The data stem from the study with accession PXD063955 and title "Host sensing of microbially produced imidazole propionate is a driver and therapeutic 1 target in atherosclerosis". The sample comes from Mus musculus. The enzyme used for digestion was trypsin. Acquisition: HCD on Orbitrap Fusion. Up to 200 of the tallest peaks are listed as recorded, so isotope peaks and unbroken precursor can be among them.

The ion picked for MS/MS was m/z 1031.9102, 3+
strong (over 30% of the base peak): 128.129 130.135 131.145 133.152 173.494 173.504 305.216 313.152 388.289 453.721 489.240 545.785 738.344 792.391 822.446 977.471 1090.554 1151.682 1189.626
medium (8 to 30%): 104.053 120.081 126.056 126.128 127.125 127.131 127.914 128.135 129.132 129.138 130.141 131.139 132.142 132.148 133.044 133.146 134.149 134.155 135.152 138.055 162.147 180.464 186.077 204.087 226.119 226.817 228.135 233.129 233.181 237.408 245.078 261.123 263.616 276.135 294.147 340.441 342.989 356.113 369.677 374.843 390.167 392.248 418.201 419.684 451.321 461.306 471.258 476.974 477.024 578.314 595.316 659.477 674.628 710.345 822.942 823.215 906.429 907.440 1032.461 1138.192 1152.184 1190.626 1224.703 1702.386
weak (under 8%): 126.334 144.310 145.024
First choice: (tmtpro)-SGEC(cam)PAALVGGINLLLK(tmtpro)PNTSVQF (good, 90%)
Modifications: a TMTpro tag on the N-terminus, carbamidomethylation on C4 and a TMTpro tag on K17; Formula: C126[13C]14H231N31[15N]4O40S; Theoretical neutral mass: 3092.7189 Da; Precursor mass error: -3.3 ppm; Matched intensity: 54%; Bond coverage: 10 of 23; From protein: Fatty acid synthase (Fasn, P19096); Position in protein: 177-200; Observed mass: 3092.709 Da; Residues the ladder does not order: G2-E3, P5-A6, G10-L16, P18-V22, Q23-F24
Peak assignments: 977.47 [b(7)], 1090.55 [b(8)], 738.34 [b(4)], 792.39 [y(7)], 133.15 [tag reporter], 305.22 [whole tag], 1189.63 [b(9)], 1151.68 [b(17) 2+], 130.14 [tag reporter], 131.15 [tag reporter], 313.15 [internal PNT], 128.13 [tag reporter], 132.15 [tag reporter], 906.43 [b(6)], 134.16 [tag reporter], 127.13 [tag reporter], 129.14 [tag reporter], 120.08 [Imm-F], 127.13 [tag reporter], 135.15 [tag reporter], 1224.70 [y(8)], 129.13 [tag reporter], 133.15 [tag reporter], 1152.18 [b(17) 2+ M+1], 128.14 [tag reporter], 134.15 [tag reporter], 1190.63 [b(9) M+1], 294.15 [y(2)], 907.44 [b(6) M+1], 131.14 [tag reporter], 126.13 [tag reporter], 659.48 [internal LLK(tmtpro)], 392.25 [b(1)], 710.35 [a(4)], 578.31 [b(3)], 228.14 [internal GGI], 130.14 [tag reporter], 276.14 [y(2)-H2O], 132.14 [tag reporter], 133.04 [Imm-C(cam)]